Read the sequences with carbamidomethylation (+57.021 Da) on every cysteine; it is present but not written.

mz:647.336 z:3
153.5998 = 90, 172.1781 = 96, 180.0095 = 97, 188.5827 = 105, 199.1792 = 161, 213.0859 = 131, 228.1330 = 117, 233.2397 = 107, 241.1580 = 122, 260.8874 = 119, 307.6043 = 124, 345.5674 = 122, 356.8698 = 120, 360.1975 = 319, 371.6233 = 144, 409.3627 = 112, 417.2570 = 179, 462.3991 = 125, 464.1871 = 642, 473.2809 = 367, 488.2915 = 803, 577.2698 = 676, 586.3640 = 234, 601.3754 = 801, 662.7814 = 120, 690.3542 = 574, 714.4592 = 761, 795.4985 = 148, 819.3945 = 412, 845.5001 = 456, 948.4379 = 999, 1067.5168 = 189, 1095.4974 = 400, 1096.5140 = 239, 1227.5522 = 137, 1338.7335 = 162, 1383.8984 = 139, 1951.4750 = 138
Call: [Delta:H(2)C(2)]-DANHLIEEFMLLANRK
How sure: probable, 85%
Share of listed intensity explained: 65%; Protein match: Ribonuclease R (rnr, A5FL71); Species: Flavobacterium johnsoniae; Residues the ladder does not order: D1-A2, N3-H4, N14-K16
Identified fragments:
153.5998 = 90 [none], 172.1781 = 96 [none], 180.0095 = 97 [none], 188.5827 = 105 [none], 199.1792 = 161 [none], 213.0859 = 131 [b2], 228.1330 = 117 [none], 233.2397 = 107 [none], 241.1580 = 122 [none], 260.8874 = 119 [none], 307.6043 = 124 [none], 345.5674 = 122 [none], 356.8698 = 120 [none], 360.1975 = 319 [none], 371.6233 = 144 [none], 409.3627 = 112 [none], 417.2570 = 179 [y3], 462.3991 = 125 [none], 464.1871 = 642 [b4], 473.2809 = 367 [none], 488.2915 = 803 [y4], 577.2698 = 676 [b5], 586.3640 = 234 [none], 601.3754 = 801 [y5], 662.7814 = 120 [none], 690.3542 = 574 [b6], 714.4592 = 761 [y6], 795.4985 = 148 [none], 819.3945 = 412 [b7], 845.5001 = 456 [y7], 948.4379 = 999 [b8], 1067.5168 = 189 [a9], 1095.4974 = 400 [b9], 1096.5140 = 239 [none], 1227.5522 = 137 [none], 1338.7335 = 162 [none], 1383.8984 = 139 [none], 1951.4750 = 138 [none]

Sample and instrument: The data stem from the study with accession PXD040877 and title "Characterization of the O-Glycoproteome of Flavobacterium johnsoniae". The analysed material came from Flavobacterium johnsoniae UW101. Sample details: strain: UW101; material: soluble fraction; extract: SDS-PAGE gel bands, trypsin digest. The protease here was trypsin. Instrument of acquisition: Orbitrap Fusion Lumos.